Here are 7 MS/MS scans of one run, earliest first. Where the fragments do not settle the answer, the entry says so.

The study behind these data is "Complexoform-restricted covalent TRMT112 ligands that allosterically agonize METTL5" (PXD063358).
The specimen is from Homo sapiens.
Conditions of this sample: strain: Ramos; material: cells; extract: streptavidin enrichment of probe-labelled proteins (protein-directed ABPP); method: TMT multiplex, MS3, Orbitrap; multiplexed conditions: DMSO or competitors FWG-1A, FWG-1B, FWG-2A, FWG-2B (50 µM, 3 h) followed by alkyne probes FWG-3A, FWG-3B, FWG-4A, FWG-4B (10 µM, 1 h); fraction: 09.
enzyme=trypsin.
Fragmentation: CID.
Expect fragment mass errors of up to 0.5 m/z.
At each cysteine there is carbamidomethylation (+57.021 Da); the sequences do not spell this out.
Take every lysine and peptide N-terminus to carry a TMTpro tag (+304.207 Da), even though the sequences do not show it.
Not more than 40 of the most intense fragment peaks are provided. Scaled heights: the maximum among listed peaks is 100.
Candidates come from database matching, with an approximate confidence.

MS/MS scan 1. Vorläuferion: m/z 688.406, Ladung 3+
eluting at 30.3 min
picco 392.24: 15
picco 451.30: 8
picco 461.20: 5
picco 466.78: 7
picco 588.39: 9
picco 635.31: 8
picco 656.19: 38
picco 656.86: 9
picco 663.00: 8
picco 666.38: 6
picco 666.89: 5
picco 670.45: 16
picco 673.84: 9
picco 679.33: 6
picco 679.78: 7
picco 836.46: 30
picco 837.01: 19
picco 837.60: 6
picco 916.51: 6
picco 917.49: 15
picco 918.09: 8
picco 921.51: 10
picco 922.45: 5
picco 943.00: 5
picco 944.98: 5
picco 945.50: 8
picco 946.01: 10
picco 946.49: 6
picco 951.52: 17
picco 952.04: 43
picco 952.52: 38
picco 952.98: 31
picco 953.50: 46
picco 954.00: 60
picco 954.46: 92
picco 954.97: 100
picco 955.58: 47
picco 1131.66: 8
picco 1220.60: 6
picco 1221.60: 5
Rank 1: SPVSTRPLPSASQK
Match confidence: 0.90
Formula: C78[13C]14H157N21[15N]4O27
Bond coverage: 6 of 13
Protein's organism: Homo sapiens
Fragment annotation:
836.46 → y13^2
392.24 → b1
921.51 → y6
588.39 → b3
1131.66 → y8
451.30 → y1
635.31 → y9-H2O^2
466.78 → b6^2
666.38 → y3
922.45 → y6 M+1

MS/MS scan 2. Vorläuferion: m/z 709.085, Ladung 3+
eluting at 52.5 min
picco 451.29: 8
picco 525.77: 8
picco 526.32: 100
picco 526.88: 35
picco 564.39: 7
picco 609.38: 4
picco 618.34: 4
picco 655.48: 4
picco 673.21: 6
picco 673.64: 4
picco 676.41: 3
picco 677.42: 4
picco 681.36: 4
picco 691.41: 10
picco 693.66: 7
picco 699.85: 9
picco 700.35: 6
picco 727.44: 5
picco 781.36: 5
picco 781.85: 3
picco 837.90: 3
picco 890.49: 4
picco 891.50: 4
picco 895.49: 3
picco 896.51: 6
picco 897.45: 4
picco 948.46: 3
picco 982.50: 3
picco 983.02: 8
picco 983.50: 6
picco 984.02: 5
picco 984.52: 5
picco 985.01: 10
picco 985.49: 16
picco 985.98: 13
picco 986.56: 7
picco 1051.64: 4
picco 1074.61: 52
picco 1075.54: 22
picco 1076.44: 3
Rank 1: AKQDPSYYLK
Match confidence: 0.99
Formula: C80[13C]21H160N16[15N]6O26
Bond coverage: 5 of 9
Protein's organism: Homo sapiens
Fragment annotation:
526.32 → b4^2
1074.61 → y6
1075.54 → y6 M+1
699.85 → b7^2
451.29 → y1
564.39 → y2
781.36 → b8^2
727.44 → y3
890.49 → y4
1051.64 → b4
618.34 → b6^2
837.90 → b9^2

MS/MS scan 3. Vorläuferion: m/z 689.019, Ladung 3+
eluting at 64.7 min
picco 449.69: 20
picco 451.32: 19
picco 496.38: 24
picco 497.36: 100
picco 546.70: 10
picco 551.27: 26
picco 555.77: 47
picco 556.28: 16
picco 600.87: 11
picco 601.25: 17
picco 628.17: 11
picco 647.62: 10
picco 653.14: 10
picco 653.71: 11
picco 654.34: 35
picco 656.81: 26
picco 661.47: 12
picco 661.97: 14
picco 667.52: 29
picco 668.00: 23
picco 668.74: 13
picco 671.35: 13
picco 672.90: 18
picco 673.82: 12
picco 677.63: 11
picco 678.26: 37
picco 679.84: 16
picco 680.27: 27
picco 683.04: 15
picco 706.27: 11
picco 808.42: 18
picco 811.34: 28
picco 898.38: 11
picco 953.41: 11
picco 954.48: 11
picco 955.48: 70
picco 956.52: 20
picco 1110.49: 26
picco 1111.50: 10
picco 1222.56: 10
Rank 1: FTTPGFPDSPYPAHAR
Match confidence: 0.90
Formula: C90[13C]7H138N22[15N]2O26
Bond coverage: 6 of 15
Protein's organism: Homo sapiens
Fragment annotation:
955.48 → b6
555.77 → y10^2
654.34 → b3
667.52 → b10-H2O^2
811.34 → y7
551.27 → y5
1110.49 → y10
956.52 → b6 M+1
449.69 → y8^2
808.42 → b5
683.04 → parent-H2O^3
898.38 → y8
706.27 → y13^2
1111.50 → y10 M+1

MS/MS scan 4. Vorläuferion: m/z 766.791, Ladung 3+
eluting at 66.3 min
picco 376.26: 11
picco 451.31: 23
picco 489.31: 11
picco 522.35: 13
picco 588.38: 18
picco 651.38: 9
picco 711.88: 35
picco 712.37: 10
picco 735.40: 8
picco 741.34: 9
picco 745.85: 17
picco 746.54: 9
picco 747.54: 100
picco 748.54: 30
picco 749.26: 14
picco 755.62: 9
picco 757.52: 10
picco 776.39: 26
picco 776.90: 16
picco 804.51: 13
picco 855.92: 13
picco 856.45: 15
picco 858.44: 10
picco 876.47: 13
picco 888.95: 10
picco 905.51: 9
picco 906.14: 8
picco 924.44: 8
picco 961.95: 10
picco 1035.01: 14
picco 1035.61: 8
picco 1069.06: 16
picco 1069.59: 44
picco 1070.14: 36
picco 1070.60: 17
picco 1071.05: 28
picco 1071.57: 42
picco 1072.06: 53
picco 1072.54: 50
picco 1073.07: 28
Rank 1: ALVSEWKEPQAK
Match confidence: 0.99
Formula: C87[13C]21H175N19[15N]6O28
Bond coverage: 8 of 11
Protein's organism: Homo sapiens
Fragment annotation:
747.54 → y4
711.88 → b7^2
748.54 → y4 M+1
776.39 → b8^2 or a5
451.31 → y1
588.38 → b3
856.45 → y9^2
804.51 → b5
522.35 → y2
876.47 → y5
376.26 → b1
489.31 → b2
888.95 → b10^2
961.95 → y11^2
905.51 → y10^2
924.44 → b11^2

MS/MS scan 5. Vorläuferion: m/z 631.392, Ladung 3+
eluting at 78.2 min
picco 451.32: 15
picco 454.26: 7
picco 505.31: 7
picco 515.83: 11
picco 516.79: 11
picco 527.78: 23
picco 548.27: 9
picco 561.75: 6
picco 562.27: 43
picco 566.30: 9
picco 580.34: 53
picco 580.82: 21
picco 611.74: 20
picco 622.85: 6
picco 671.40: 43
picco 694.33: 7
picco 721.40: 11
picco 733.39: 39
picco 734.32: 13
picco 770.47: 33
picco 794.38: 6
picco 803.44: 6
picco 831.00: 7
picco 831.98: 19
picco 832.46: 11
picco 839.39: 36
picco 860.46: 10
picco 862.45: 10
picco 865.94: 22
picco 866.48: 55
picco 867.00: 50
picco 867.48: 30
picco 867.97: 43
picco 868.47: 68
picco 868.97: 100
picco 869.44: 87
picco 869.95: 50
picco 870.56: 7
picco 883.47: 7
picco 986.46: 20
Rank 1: SILDEFKK
Match confidence: 0.99
Formula: C69[13C]21H149N13[15N]6O23
Bond coverage: 5 of 7
Protein's organism: Homo sapiens
Fragment annotation:
580.34 → y4^2
733.39 → b4
451.32 → y1
734.32 → b4 M+1
515.83 → y3^2
721.40 → b7^2
862.45 → b5
694.33 → y6^2
883.47 → y2

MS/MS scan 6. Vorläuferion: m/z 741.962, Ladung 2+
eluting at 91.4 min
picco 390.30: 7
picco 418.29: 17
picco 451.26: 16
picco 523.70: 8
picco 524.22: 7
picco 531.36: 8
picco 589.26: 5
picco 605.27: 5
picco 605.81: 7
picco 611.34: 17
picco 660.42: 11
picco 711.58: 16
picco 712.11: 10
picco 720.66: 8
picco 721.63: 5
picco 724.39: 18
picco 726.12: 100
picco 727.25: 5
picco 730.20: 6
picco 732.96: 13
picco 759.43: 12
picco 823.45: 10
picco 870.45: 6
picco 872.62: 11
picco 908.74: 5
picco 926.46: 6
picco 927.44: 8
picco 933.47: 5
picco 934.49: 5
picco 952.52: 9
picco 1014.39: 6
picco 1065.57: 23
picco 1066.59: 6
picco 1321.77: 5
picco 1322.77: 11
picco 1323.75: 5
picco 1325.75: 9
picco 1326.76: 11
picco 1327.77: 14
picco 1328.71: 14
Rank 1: IIEVLCK
Match confidence: 0.99
Formula: C55[13C]14H121N11[15N]4O17S
Bond coverage: 6 of 6
Protein's organism: Homo sapiens
Fragment annotation:
1065.57 → y6
724.39 → y3
611.34 → y2
418.29 → b1
451.26 → y1
732.96 → parent-H2O^2
759.43 → b4
660.42 → b3
872.62 → b5
823.45 → y4
952.52 → y5
531.36 → b2
390.30 → a1
1066.59 → y6 M+1

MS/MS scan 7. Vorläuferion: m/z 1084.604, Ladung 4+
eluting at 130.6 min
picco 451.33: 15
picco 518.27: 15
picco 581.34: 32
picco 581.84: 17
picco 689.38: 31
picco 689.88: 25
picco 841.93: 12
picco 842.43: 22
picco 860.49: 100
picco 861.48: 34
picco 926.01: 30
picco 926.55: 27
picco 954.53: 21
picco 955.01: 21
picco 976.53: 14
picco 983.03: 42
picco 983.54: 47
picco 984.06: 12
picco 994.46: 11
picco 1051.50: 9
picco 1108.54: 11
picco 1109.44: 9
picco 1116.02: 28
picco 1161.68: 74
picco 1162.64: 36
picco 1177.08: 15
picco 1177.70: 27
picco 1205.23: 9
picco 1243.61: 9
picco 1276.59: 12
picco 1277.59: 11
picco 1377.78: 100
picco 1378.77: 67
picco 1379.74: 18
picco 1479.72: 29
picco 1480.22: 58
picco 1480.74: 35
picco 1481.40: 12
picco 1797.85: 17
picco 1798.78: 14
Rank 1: ASPATQPPPLLPPSATGPDATVGGPAPTPLLPPSATASVK
Match confidence: 0.60
Fragment annotation:
860.49 → b6
1377.78 → b11
1161.68 → y9
1378.77 → b11 M+1
1480.22 → y29^2
983.03 → y18^2
1162.64 → y9 M+1
861.48 → b6 M+1
581.34 → y9^2
689.38 → b11^2
926.01 → y16^2
954.53 → y17^2
451.33 → y1
1177.08 → b22-H2O^2
841.93 → y14^2
1243.61 → b24^2